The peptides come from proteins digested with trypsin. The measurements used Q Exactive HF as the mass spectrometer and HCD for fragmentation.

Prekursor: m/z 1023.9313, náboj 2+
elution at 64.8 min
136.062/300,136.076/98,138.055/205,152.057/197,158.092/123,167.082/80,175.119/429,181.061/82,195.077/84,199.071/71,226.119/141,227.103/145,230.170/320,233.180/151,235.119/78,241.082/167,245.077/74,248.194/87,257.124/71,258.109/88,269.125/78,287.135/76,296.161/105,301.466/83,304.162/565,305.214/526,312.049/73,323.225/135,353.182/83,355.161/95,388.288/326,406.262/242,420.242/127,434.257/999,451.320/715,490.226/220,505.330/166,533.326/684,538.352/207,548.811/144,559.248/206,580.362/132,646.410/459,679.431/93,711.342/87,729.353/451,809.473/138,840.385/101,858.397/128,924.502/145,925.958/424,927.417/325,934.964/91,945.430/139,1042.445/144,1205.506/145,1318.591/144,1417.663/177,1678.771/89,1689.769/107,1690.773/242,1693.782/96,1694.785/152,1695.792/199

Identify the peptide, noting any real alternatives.
1. [TMTpro]-EVLYDS[Phospho]EGLS[Phospho]ADER (fairly high)

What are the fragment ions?
434.257 = b1+; 533.326 = b2+; 304.162 = y2+; 305.214 = tag ion; 646.410 = b3+; 729.353 = y7-H3PO4+; 175.119 = y1+; 406.262 = a1+; 490.226 = y4+; 559.248 = y5-H3PO4+; 505.330 = a2+; 924.502 = b5+; 809.473 = b4+; 858.397 = y8-H3PO4+; 158.092 = y1-NH3+; 136.076 = Y immonium; 287.135 = y2-NH3+

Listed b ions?
b1, b2, b3, b4 and b5.